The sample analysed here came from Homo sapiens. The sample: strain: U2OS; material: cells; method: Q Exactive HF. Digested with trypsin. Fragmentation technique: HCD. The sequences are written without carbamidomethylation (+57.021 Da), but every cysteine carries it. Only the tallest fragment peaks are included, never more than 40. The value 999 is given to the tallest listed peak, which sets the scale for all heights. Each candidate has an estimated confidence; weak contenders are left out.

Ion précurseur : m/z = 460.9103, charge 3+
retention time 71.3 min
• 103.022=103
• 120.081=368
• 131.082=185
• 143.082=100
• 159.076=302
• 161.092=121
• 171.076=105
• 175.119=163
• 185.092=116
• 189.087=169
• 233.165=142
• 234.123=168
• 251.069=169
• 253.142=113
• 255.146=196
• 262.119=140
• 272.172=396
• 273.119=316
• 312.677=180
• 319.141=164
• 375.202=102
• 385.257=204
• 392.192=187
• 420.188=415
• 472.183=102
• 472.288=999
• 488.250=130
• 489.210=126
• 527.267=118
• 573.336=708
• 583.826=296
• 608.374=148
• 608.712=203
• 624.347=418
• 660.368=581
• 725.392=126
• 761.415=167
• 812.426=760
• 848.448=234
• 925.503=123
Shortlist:
- TGNFISTSTSLPR [0.99]
Elemental formula: C59H97N17O21; Cleavages seen: 11 of 12; Source protein: U3 small nucleolar RNA-associated protein 18 homolog (UTP18, Q9Y5J1); Organism: Homo sapiens; Measured neutral mass: 1379.709 Da
Interpreted peaks:
120.08 → imm F
131.08 → a2
159.08 → b2
161.09 → int ST-CO
171.08 → int ST-H2O
175.12 → y1
189.09 → int ST
234.12 → int NF-CO
255.15 → y2-NH3
262.12 → int NF
272.17 → y2
273.12 → b3
319.14 → int GNF
375.20 → int NFI
385.26 → y3
392.19 → a4
420.19 → b4
472.29 → y4
573.34 → y5
660.37 → y6
761.42 → y7
848.45 → y8